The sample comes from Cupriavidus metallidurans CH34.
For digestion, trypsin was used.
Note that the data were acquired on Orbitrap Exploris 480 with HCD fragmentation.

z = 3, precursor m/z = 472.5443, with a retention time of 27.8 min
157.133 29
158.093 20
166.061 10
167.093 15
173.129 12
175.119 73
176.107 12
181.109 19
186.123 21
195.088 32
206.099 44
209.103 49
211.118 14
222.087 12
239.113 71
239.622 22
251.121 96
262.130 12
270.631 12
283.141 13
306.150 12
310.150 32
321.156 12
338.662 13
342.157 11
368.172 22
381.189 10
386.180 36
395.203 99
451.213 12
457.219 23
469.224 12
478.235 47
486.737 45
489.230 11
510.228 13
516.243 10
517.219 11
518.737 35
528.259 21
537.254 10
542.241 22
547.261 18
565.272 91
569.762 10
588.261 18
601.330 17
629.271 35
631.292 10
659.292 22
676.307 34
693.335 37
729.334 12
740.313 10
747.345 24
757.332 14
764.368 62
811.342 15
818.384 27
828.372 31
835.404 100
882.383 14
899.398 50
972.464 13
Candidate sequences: {"MFTHAAQSM(ox)GYR": "very high"}
Molecular formula: C60H90N18O18S2
Calculated monoisotopic mass: 1414.6122 Da
Mass error: -0.8 ppm
Cleavages seen: 8 of 11
Protein: N5-carboxyaminoimidazole ribonucleotide synthase (purK, Q1LR34)
Position in protein: 47-58
Taxon: Cupriavidus metallidurans
Neutral mass: 1414.611 Da
Order not fixed by the main ion series: M1-T3, G10-Y11
Marked peaks: y8-CH4SO+ = 835.40, y3+ = 395.20, a2+ = 251.12, y5-CH4SO+ = 565.27, y1+ = 175.12, y7-CH4SO+ = 764.37, y8+ = 899.40, y9-CH4SO++ = 486.74, y6-CH4SO+ = 693.34, internal FTH = 386.18, y9++ = 518.74, y5+ = 629.27, internal THA = 310.15, y7+ = 828.37, internal FTHA = 457.22, y4+ = 542.24, b6+ = 659.29, internal FTH-H2O = 368.17, y1-NH3+ = 158.09, b5+ = 588.26, y7-NH3+ = 811.34, y8-NH3+ = 882.38, y6+ = 757.33, y9-NH3++ = 510.23, y9-CH4SO+ = 972.46, p-CH4SO+++ = 451.21, y2-NH3+ = 321.16, a4+ = 489.23, b4+ = 517.22, y6-NH3+ = 740.31, internal THAA = 381.19